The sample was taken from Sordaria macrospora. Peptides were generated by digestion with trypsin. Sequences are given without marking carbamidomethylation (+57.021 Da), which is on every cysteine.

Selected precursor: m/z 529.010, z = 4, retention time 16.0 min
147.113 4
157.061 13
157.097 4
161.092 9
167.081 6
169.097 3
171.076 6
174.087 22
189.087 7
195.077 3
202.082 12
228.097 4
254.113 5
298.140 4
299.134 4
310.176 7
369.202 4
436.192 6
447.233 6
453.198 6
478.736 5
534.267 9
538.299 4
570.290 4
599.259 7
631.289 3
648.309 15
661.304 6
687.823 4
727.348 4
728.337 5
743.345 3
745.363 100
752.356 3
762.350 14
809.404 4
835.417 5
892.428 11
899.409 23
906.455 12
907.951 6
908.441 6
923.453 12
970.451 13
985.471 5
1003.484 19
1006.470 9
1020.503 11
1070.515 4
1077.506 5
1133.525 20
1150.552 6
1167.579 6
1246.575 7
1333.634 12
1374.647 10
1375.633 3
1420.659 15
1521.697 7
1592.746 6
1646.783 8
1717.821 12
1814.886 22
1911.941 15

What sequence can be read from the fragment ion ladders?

The 4+ precursor at m/z 529.010 corresponds to a neutral mass of 2112.011 Da.

y ladder (C-terminus first), start = water + proton (19.018):
y1 147.113: +128.095 = K
y2 310.176: +163.063 = Y
y3 447.233: +137.057 = H
y4 534.267: +87.034 = S
y5 648.309: +114.042 = N
y6 745.363: +97.054 = P
y7 892.428: +147.065 = F
y8 1006.470: +114.042 = N
y9 1077.506: +71.036 = A
y ion 1374.647: +297.141 = a gap, not read here
y ion 1646.783: +272.136 = a gap, not read here
y ion 1717.821: +71.038 = A
y ion 1814.886: +97.065 = P
y ion 1911.941: +97.055 = P
Remaining mass between the last y ion and MH+: 201.08 = maybe N + S; order not shown

The b ions, taken from the N-terminus, build up from a proton (1.007):
b2 202.082: +201.075 = maybe N + S; order not shown
b3 299.134: +97.052 = P

Sequence with mass gaps: {201.075}PPA{272.136}{297.141}ANFPNSHYK.

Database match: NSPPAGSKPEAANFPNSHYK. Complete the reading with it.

The gap of 201.075 is NS, calculated 201.075.
The gap of 272.136 is GSK, calculated 272.148.
The gap of 297.141 is PEA, calculated 297.132.
The peptide's calculated mass is 2112.002 Da.

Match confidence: firm
What each peak is: y1 147.113 | y2 310.176 | y3 447.233 | y4 534.267 | y5 648.309 | y6 745.363 | y7 892.428 | y8 1006.470 | y9 1077.506 | y12 1374.647 | y12(2+) 687.823 | y15 1646.783 | y16 1717.821 | y17 1814.886 | y17(2+) 907.951 | y18 1911.941 | y18(4+) 478.736 | b2 202.082 | b3 299.134 | y5-17 631.289 | y6-18 727.348 | y6-17 728.337 | y13-17(2+) 743.345 | a2 174.087 | int PA 169.097 | int PEA 298.140 | int PNSH 436.192 | int PPAGSK 538.299 | int PNSHY 599.259
Further peaks fit a co-eluting peptide: STGSTSATSSIYAHTYEHGR (4+, m/z 528.99): b2 189.087 | y5 661.304 | y6 762.350 | y7 899.409 | y8 970.451 | y11 1333.634 | y12 1420.659 | y13 1521.697 | y14 1592.746